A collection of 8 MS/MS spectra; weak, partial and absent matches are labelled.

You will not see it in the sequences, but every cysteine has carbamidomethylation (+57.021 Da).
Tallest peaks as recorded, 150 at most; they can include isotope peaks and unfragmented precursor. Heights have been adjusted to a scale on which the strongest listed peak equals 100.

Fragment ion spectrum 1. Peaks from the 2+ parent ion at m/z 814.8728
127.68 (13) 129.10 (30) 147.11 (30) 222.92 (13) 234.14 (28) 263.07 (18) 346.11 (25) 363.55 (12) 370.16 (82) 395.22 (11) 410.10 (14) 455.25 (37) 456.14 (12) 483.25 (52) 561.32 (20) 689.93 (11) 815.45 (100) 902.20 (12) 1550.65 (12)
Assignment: M[Oxidation]DM[Oxidation]TLEVSETALEK (confidence 90%)
Elemental formula: C66H113N15O28S2; Calculated mass: 1627.7321 Da; Explained intensity: 26%; Backbone bonds with an ion: 4 of 13
Assignments:
mz,ion
129.10,y(1)-H2O
147.11,y(1)
346.11,b(3)-CH4SO
561.32,y(5)
263.07,b(2)
410.10,b(3)

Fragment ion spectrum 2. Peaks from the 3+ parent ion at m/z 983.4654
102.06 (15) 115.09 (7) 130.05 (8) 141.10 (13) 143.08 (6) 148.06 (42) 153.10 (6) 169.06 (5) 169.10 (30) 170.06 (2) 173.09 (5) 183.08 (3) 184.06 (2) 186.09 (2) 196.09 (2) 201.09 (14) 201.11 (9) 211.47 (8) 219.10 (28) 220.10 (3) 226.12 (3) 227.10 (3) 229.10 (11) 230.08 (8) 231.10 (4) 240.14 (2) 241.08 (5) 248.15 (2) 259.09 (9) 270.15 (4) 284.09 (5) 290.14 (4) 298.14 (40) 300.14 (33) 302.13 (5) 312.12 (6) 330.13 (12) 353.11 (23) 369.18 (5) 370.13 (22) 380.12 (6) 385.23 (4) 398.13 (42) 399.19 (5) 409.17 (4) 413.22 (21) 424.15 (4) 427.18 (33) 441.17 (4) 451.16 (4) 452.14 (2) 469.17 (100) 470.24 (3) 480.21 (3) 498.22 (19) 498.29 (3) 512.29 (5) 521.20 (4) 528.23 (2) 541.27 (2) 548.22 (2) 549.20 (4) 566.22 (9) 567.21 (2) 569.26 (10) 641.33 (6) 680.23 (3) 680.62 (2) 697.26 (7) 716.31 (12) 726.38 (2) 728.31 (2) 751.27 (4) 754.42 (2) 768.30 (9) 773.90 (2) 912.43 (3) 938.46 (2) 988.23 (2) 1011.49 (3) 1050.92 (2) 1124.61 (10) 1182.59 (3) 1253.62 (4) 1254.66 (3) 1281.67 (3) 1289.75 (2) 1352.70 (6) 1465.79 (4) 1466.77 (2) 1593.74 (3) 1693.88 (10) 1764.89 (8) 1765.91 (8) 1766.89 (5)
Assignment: [Gln->pyro-Glu]-QGDNAPMALVELVDRPEITEAPAEEAAE (confidence 90%)
Elemental formula: C125H198N32O48S; Calculated mass: 2947.3757 Da; Explained intensity: 65%; Backbone bonds with an ion: 12 of 27
Assignments:
mz,ion
469.17,b(5)
148.06,y(1)
398.13,b(4)
298.14,EAP internal
427.18,PAEE internal
300.14,APM internal
219.10,y(2)
370.13,a(4)
413.22,PMAL internal
498.22,PAEEA internal
102.06,imm E
201.09,y(2)-H2O
330.13,AEE internal
716.31,y(7)
569.26,PAEEAA internal
566.22,b(6)
768.30,b(8)
130.05,y(1)-H2O
697.26,b(7)
380.12,b(4)-H2O
312.12,AEE-H2O internal
284.09,b(3)
369.18,EAPA internal
169.06,b(2)
512.29,PMALV internal
302.13,TEA internal
399.19,TEAP internal
451.16,b(5)-H2O
441.17,a(5)
290.14,y(3)
549.20,b(6)-NH3
751.27,b(8)-NH3
680.23,b(7)-NH3
220.10,y(2) 13C
452.14,b(5)-NH3
548.22,y(5)
240.14,APA internal

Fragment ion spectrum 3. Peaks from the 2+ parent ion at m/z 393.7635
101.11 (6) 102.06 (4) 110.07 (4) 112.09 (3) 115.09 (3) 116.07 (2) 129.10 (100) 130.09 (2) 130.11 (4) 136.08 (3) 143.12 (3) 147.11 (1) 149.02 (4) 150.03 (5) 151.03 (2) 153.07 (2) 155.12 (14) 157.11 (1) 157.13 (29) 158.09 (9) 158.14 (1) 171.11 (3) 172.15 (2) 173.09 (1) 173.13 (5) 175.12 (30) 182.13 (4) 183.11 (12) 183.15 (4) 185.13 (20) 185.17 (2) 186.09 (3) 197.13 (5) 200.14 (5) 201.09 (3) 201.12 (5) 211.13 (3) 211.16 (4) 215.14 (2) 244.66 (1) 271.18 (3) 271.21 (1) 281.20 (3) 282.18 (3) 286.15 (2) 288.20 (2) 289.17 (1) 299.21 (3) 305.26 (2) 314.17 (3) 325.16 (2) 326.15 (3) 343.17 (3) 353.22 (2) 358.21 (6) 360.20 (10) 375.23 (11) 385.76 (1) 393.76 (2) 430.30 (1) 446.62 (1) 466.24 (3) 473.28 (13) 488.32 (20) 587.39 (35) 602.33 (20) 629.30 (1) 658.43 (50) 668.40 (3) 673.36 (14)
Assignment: KAVISLR (confidence 99%)
Elemental formula: C35H67N11O9; Calculated mass: 785.5123 Da; Explained intensity: 39%; Backbone bonds with an ion: 6 of 6
Assignments:
mz,ion
658.43,y(6)
587.39,y(5)
175.12,y(1)
488.32,y(4)
183.11,b(2)-NH3
375.23,y(3)
158.09,y(1)-NH3
101.11,a(1)
358.21,y(3)-NH3
200.14,b(2)
182.13,b(2)-H2O
112.09,imm R-NH3
271.18,y(2)-NH3
281.20,b(3)-H2O
282.18,b(3)-NH3
299.21,b(3)
393.76,p++
288.20,y(2)
172.15,a(2)
271.21,a(3)
157.11,y(1)-H2O

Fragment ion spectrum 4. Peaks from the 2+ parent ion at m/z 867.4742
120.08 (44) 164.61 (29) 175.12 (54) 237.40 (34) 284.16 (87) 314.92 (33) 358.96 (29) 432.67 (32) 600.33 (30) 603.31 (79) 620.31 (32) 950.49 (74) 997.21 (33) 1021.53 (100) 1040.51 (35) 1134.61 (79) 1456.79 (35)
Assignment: TSLLNALATFVPTTER (confidence 90%)
Elemental formula: C77H128N20O25; Calculated mass: 1732.9359 Da; Explained intensity: 65%; Backbone bonds with an ion: 5 of 15
Assignments:
mz,ion
1021.53,y(9)
284.16,b(3)-H2O
1134.61,y(10)
603.31,y(5)
950.49,y(8)
175.12,y(1)
120.08,imm F
600.33,b(6)

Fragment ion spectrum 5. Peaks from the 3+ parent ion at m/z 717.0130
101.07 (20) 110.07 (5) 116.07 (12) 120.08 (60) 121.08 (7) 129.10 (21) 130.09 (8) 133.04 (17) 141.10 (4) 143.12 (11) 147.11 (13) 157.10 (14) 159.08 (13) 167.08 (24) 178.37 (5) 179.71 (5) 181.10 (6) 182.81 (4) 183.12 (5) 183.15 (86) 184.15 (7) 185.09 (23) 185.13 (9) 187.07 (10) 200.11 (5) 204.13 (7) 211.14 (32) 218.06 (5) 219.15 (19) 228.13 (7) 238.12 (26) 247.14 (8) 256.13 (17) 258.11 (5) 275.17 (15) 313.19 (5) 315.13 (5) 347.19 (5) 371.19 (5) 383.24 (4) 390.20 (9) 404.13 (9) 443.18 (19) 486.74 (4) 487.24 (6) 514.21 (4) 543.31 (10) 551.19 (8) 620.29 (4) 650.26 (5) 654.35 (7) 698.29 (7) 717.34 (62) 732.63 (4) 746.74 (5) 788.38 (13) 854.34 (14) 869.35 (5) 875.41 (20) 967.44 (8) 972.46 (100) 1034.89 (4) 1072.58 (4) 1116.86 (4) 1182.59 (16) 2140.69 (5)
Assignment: VFCGGEFGIPLPSAPTEDAGK (confidence 99%)
Elemental formula: C96H145N23O31S; Calculated mass: 2148.0198 Da; Explained intensity: 48%; Backbone bonds with an ion: 12 of 20
Assignments:
mz,ion
972.46,y(10)
120.08,imm F
238.12,PSA-H2O internal
129.10,y(1)-H2O
875.41,y(9)
443.18,PTED internal
219.15,a(2)
256.13,PSA internal
133.04,imm C(cam)
1182.59,y(12)
275.17,y(3)
854.34,b(8)
788.38,y(8)
147.11,y(1)
404.13,CGGE internal
390.20,y(4)
247.14,b(2)
967.44,b(9)
130.09,y(1)-NH3
204.13,y(2)
121.08,imm F 13C
650.26,b(6)
620.29,y(6)
486.74,y(10)++

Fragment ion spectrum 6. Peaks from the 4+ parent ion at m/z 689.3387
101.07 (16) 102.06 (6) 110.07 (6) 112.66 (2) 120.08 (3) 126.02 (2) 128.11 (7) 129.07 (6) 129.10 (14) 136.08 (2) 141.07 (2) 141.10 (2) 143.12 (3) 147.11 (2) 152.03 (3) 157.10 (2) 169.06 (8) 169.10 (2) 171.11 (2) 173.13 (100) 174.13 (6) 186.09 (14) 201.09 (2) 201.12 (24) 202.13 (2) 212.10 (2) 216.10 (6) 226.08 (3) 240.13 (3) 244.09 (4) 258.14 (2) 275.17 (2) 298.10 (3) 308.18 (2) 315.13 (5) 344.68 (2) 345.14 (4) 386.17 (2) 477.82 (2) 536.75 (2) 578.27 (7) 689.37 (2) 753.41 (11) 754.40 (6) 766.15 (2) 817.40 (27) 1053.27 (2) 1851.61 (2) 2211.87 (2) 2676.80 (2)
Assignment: TVGQEAVQIHGGM[Oxidation]GVTNELPAAHM[Oxidation]FK (confidence 60%)
Assignments:
mz,ion
173.13,a(2)
817.40,y(7)
201.12,b(2)
101.07,imm Q
186.09,GQ internal
129.10,y(1)-H2O
578.27,y(4)
216.10,TN internal
174.13,a(2) 13C
102.06,imm E
110.07,imm H
315.13,GQE internal
244.09,NE internal
345.14,TNE internal
143.12,AV-CO internal
120.08,imm F
226.08,NE-H2O internal
240.13,b(3)-H2O
157.10,VG internal
202.13,b(2) 13C
169.10,PA internal
386.17,GQEA internal
258.14,b(3)
141.10,PA-CO internal
147.11,y(1)
171.11,AV internal
201.09,EA internal

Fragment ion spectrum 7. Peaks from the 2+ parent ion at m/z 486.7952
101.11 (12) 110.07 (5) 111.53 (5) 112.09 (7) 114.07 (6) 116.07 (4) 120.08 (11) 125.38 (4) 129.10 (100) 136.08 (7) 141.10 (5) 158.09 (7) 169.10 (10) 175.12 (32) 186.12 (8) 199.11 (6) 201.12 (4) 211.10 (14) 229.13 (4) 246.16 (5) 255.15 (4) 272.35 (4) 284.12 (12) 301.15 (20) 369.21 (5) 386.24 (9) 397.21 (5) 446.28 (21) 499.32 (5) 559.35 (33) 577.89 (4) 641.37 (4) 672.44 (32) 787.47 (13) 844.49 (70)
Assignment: KGDILTVAR (confidence 99%)
Elemental formula: C42H77N13O13; Calculated mass: 971.5764 Da; Explained intensity: 60%; Backbone bonds with an ion: 7 of 8
Assignments:
mz,ion
844.49,y(8)
559.35,y(5)
175.12,y(1)
672.44,y(6)
446.28,y(4)
301.15,b(3)
787.47,y(7)
101.11,a(1)
284.12,b(3)-NH3
169.10,b(2)-NH3
186.12,b(2)
158.09,y(1)-NH3
112.09,imm R-NH3
199.11,b(4)-NH3++
397.21,b(4)-NH3
246.16,y(2)
201.12,TV internal
229.13,y(2)-NH3

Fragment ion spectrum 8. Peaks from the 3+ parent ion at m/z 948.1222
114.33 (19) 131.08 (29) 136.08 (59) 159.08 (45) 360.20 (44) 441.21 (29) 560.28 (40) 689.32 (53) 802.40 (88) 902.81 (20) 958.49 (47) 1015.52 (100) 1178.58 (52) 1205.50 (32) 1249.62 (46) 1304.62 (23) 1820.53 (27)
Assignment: SAAGTASGM[Oxidation]LDSSAVGTLAYGGVIEAEGQR (confidence 90%)
Elemental formula: C117H192N34O46S; Calculated mass: 2841.3451 Da; Explained intensity: 88%; Backbone bonds with an ion: 9 of 29
Assignments:
mz,ion
1015.52,y(10)
802.40,y(7)
136.08,imm Y
689.32,y(6)
1178.58,y(11)
958.49,y(9)
1249.62,y(12)
159.08,b(2)
360.20,y(3)
560.28,y(5)
1205.50,b(14)-H2O
441.21,b(6)-H2O
131.08,a(2)

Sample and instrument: Sample species: Cupriavidus necator H16. Promoter pull-down assays with crude protein extracts of a Ralstonia eutropha (Cupriavidus necator) H16-derived PHA copolymer-producing strain were used to find putative transcriptional regulators of the phasin gene phaP1 and the depolymerase genes phaZ3 and phaZ5. Extracts came from the growth phase (24 h, basal PHA) and the PHA-accumulation phase (72 h) on canola oil. enzyme=trypsin. Run on Q Exactive HF. Note that fragments of known charge are reported as if singly charged.